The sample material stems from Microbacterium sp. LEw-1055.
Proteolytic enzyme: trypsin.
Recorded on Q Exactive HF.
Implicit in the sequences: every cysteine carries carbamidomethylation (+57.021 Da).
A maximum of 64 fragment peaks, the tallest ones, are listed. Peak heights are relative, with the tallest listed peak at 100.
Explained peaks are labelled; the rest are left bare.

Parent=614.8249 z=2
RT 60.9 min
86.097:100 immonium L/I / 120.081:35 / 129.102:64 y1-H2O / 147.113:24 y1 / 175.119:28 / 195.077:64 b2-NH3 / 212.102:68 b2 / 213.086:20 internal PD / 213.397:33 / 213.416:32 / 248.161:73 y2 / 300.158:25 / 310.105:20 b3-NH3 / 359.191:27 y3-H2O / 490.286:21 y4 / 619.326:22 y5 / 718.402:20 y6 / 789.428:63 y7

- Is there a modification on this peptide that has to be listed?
  No.

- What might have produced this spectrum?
  NPDIAVEIETK - very high, 99%

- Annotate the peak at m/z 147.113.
  The ion y1 gives the peak at m/z 147.113; it corresponds to the last residue (K), charge 1+.

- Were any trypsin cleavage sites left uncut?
  Missed sites: 0.

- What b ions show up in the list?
  b2.